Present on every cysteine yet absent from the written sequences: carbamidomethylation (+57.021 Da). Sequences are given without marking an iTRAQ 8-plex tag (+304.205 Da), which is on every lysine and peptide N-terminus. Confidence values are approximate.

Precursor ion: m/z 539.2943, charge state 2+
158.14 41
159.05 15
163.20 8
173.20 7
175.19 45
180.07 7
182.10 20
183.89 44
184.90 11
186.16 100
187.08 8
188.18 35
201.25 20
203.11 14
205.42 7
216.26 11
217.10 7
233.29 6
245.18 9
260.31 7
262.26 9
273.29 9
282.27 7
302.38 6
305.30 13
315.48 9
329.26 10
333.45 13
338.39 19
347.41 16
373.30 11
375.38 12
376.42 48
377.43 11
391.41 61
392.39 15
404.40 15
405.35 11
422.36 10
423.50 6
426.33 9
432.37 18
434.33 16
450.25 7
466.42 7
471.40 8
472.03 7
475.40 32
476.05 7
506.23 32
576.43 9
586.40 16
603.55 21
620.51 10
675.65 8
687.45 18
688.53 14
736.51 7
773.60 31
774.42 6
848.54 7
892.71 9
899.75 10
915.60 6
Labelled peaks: 175.19 is y1, 391.41 is y3, 506.23 is y4, 603.55 is y5, 302.38 is y5^2, 376.42 is b1, 475.40 is b2, 687.45 is b4, 373.30 is y3-H2O, 586.40 is y5-NH3, 377.43 is b1 isotope, 392.39 is y3 isotope
Candidate: AVPDSER (prob. 95%)
Mods: only the fixed ones | Elemental formula: C38[13C]7H76N13[15N]O16 | Calculated monoisotopic mass: 1076.5769 Da | Explained intensity: 30% | Cleavages seen: 5 of 6 | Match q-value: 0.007 | Measured neutral mass: 1076.574 Da | Order not shown by the fragments: S5-E6

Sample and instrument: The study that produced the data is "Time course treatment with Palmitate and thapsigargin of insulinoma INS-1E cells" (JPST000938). Sample species: Rattus rattus. Sample conditions: material: INS-1E insulinoma cells; strain: INS-1E. Peptides were produced with trypsin as the protease. Which instrument and fragmentation? LTQ Orbitrap Velos and CID. Low-resolution MS/MS; allow 0.5 m/z on fragment masses.